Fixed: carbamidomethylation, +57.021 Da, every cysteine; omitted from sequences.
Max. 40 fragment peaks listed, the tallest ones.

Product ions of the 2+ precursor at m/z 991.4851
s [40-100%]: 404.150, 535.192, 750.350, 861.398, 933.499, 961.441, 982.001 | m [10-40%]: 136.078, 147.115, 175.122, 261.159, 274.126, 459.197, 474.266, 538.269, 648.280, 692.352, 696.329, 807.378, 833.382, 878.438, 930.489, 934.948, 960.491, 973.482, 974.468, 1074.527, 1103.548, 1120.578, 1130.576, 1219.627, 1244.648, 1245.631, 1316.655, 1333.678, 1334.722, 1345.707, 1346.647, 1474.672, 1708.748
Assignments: {"imm(Y)": 136.078, "y1+": 175.122, "b2+": 274.126, "y6+": 833.382, "y8+": 961.441, "y9+": 1074.527}
Top hit: ICYAETGLLGAHFVCDR
Reliability: 0.90
Precursor mass error: +18.7 ppm | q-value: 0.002 | Protein's organism: Homo sapiens | Measured neutral mass: 1980.956 Da

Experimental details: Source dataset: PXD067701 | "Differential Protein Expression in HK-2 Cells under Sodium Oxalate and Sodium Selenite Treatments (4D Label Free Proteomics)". The sample derives from Homo sapiens. Sample details: strain: HK-2; material: cells; treatment: sodium oxalate. Enzyme used for proteolysis: trypsin. MS2 spectra: HCD, acquired on Q Exactive.